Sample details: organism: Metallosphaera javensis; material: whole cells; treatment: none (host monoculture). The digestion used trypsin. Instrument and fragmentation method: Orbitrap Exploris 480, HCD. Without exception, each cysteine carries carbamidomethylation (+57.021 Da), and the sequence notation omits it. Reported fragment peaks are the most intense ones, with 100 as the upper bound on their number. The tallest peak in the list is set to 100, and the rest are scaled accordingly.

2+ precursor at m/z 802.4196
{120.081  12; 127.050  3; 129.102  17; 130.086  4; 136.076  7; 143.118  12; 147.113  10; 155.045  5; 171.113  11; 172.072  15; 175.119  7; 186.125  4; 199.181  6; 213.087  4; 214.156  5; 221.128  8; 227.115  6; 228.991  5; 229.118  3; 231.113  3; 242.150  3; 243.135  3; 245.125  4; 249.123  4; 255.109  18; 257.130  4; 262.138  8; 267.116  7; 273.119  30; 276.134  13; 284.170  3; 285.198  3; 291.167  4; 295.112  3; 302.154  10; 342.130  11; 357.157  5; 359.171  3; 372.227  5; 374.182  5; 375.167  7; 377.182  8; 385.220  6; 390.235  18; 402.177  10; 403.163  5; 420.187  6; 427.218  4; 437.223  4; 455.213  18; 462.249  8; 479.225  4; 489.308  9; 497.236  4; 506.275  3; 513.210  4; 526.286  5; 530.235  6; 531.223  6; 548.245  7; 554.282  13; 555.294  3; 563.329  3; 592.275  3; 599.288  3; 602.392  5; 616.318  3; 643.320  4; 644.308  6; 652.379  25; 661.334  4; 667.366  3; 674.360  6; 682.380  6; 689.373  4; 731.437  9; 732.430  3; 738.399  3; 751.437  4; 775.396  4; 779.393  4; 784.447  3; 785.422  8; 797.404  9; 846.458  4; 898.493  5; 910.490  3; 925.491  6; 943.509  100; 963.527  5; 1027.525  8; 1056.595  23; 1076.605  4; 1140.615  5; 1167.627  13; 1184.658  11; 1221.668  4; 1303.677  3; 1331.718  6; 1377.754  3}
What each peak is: 147.113 -> y(1) +K, 262.138 -> y(2) +D, 390.235 -> y(3) +K, 489.308 -> y(4) +V, 602.392 -> y(5) +L, 731.437 -> y(6) +E, 846.458 -> y(7) +D, 943.509 -> y(8) +P, 1056.595 -> y(9) +I, 1184.658 -> y(10) +Q, 1331.718 -> y(11) +F, 172.072 -> b(2) +GN, 273.119 -> b(3) +T, 420.187 -> b(4) +F, 548.245 -> b(5) +Q, 661.334 -> b(6) +I, 129.102 -> y(1)-H2O, 130.086 -> y(1)-NH3, 372.227 -> y(3)-H2O, 925.491 -> y(8)-H2O, 1167.627 -> y(10)-NH3, 155.045 -> b(2)-NH3, 255.109 -> b(3)-H2O, 402.177 -> b(4)-H2O, 403.163 -> b(4)-NH3, 530.235 -> b(5)-H2O, 531.223 -> b(5)-NH3, 643.320 -> b(6)-H2O, 644.308 -> b(6)-NH3, 245.125 -> a(3), 213.087 -> int(PD), 214.156 -> int(QI-CO), 221.128 -> int(TF-CO), 231.113 -> int(TF-H2O), 242.150 -> int(QI), 243.135 -> int(EL), 249.123 -> int(TF), 276.134 -> int(FQ), 342.130 -> int(PDE), 359.171 -> int(TFQ-H2O), 377.182 -> int(TFQ), 455.213 -> int(IPDE), 554.282 -> int(PDELV), 682.380 -> int(PDELVK), 120.081 -> immonium F
First choice: GNTFQIPDELVKDK
Posterior probability: 0.99
PTMs: none | Chemical formula: C71H114N18O24 | Calculated monoisotopic mass: 1602.8253 Da | Intensity explained: 63% | Cleavages seen: 12 of 13 | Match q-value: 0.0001 | Observed mass: 1602.825 Da
Another precursor seems to contribute: AVMYLEM(ox)VPGITHK/2 at m/z 802.91, with 171.113 -> b(2), 284.170 -> y(2), 302.154 -> b(3), 385.220 -> y(3), 652.379 -> y(6), 1027.525 -> y(9), 1140.615 -> y(10), 1303.677 -> y(11)